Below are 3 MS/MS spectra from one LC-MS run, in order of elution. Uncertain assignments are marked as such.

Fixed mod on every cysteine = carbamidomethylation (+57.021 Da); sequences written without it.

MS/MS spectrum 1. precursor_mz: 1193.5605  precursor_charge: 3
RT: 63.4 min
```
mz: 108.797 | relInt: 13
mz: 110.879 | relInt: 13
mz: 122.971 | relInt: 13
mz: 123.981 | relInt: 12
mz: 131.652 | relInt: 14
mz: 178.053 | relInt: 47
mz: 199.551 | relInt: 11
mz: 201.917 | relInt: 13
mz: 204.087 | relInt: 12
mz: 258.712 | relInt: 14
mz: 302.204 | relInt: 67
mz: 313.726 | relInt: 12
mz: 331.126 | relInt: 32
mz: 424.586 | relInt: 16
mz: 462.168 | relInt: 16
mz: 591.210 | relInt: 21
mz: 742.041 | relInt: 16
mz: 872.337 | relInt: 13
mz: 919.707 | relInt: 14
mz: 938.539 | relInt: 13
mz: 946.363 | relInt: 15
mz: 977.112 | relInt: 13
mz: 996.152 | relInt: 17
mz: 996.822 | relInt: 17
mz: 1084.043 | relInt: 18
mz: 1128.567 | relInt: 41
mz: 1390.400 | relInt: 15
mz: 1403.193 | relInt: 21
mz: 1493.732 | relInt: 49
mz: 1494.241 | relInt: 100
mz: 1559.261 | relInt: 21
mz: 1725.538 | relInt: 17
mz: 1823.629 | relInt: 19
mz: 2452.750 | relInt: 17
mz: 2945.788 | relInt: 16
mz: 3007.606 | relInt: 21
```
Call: SDQMEPSPLASSLSDTNKDSTGSLPGSGSTHGTSLK at M+2
ID confidence: 0.55
Fragment annotation:
1128.567	y12
1493.732	y31^2
331.126	b3 +SDQ
462.168	b4 +M
591.210	b5 +E
872.337	b8 +PSP
1494.241	y31^2 isotope

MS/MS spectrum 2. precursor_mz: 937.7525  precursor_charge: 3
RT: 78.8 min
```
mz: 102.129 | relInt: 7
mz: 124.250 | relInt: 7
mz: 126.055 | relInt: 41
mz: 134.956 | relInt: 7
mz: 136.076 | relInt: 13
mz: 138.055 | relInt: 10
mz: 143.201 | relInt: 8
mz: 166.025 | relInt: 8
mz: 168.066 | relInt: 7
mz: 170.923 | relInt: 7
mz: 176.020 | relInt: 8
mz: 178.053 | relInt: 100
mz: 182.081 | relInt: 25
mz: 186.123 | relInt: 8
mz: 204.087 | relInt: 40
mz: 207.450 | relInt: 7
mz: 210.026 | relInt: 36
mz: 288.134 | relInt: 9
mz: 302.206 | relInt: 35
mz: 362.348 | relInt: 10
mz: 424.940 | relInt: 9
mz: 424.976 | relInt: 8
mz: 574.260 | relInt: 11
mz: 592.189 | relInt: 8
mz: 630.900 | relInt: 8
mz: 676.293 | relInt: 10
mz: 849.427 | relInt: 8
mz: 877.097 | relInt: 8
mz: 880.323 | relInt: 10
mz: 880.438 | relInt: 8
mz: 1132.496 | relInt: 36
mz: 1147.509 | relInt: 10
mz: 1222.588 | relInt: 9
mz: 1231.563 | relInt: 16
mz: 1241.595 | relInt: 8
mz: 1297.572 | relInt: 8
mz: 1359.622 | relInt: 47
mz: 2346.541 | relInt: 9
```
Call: SYHSFQPGSRCGSQSFSSYSAVMPR at M+1
ID confidence: 0.35
Fragment annotation:
1231.563	y11
1359.622	y12 +Q
1147.509	b10
574.260	b10^2
136.076	Imm-Y

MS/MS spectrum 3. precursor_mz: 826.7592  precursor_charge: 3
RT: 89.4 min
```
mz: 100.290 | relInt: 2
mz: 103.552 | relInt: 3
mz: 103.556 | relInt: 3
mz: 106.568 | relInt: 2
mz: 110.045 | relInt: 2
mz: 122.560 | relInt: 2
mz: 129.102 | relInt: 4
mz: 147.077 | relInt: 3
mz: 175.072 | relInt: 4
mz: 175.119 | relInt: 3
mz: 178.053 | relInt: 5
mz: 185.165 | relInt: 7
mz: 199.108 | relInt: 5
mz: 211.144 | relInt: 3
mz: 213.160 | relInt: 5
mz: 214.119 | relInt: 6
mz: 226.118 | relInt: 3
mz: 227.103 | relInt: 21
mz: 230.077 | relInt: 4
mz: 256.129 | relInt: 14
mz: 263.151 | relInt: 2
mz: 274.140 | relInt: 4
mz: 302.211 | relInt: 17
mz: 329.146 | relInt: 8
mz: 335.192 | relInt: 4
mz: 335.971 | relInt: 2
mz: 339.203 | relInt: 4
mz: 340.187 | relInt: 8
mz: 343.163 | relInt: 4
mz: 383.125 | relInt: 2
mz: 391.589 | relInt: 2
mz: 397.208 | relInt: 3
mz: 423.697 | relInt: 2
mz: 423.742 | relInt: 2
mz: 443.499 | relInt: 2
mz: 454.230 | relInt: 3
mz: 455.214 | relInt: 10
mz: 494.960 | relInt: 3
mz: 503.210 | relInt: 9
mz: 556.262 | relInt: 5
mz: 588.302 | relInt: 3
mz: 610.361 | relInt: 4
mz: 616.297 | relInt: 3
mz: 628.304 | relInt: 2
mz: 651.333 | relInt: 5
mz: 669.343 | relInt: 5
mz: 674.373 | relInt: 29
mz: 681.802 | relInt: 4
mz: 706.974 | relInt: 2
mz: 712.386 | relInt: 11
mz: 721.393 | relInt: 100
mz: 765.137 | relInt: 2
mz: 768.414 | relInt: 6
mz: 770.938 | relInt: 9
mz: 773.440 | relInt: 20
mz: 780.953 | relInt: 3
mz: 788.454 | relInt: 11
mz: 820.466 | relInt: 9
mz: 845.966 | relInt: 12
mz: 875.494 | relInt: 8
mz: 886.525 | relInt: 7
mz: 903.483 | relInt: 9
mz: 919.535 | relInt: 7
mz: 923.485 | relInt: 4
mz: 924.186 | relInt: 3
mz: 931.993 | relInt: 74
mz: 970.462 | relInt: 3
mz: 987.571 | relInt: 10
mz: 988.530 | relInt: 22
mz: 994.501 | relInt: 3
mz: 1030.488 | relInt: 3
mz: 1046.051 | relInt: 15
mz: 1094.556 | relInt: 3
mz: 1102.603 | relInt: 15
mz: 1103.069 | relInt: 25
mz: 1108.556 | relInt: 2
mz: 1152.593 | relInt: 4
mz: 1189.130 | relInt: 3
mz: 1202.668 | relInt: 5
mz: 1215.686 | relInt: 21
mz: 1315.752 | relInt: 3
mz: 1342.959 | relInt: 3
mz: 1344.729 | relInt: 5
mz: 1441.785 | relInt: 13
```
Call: SSVNDIGDDWK(me)ATRVGINIFTR
ID confidence: 0.60
Other possibilities: SSVNDIGDDWKATR(me)VGINIFTR - 0.25
The peaks do not settle the modification site.
From protein: Avidin (AVD, P02701)
Fragment annotation, assuming the first:
175.119	y1 +R
820.466	y7
919.535	y8 +V
788.454	y13^2
845.966	y14^2 +D
903.483	y15^2 +D
931.993	y16^2 +G
988.530	y17^2 +I
1046.051	y18^2 +D
1103.069	y19^2 +N
175.072	b2 +SS
274.140	b3 +V
503.210	b5 +ND
616.297	b6 +I
1152.593	b21^2
923.485	y16-NH3^2
1094.556	y19-NH3^2
256.129	b3-H2O
147.077	a2
588.302	a6
329.146	internal VND
343.163	internal NDI

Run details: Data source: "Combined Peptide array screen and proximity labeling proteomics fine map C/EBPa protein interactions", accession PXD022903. Taxonomy: Homo sapiens. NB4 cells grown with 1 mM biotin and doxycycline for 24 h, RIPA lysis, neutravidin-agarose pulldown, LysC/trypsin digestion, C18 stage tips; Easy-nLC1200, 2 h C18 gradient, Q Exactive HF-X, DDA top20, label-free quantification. Experimental condition: strain: NB4; material: cells; extract: neutravidin pulldown of biotinylated proteins; method: BioID, label-free DDA, Q Exactive HF-X. Enzymatic digestion was performed using trypsin. The method of fragmentation was HCD.